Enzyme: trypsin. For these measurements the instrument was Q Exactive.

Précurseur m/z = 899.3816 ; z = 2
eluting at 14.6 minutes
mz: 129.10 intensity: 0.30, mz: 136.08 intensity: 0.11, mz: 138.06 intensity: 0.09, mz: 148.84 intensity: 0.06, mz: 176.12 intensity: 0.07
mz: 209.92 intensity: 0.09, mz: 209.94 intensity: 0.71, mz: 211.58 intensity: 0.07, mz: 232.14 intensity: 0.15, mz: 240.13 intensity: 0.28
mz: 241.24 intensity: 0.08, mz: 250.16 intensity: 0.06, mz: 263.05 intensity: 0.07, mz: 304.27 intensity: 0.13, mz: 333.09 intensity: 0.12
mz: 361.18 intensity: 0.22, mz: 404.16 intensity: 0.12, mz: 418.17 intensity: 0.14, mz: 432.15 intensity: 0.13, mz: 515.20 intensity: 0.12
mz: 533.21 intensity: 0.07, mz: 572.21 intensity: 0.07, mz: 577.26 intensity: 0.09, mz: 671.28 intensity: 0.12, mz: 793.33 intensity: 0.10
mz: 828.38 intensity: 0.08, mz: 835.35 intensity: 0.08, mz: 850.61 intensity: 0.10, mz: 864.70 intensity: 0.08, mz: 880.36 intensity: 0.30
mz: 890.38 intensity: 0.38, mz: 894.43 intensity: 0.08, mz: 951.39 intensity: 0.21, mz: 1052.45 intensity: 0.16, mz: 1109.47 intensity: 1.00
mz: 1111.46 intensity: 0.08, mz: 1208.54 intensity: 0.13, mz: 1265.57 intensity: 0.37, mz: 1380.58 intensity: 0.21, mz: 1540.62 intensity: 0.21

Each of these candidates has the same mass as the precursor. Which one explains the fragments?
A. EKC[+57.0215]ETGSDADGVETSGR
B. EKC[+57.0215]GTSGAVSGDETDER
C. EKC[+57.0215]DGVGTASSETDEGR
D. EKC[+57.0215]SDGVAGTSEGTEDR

Candidate C: EKC[+57.0215]DGVGTASSETDEGR. b and y ions matched: 4 for A, 3 for B, 14 for C and 6 for D.

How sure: confident
Peak labels: 232.14 = y2 | 361.18 = y3 | 577.26 = y5 | 793.33 = y7 | 880.36 = y8 | 951.39 = y9 | 1052.45 = y10 | 1109.47 = y11 | 1208.54 = y12 | 1265.57 = y13 | 1380.58 = y14 | 1540.62 = y15 | 418.17 = b3 | 533.21 = b4 | 240.13 = b2-H2O | 515.20 = b4-H2O | 572.21 = b5-H2O | 671.28 = b6-H2O | 890.38 = p-H2O²⁺ | 333.09 = int(C[+57.0215]DG) | 404.16 = int(KC[+57.0215]D)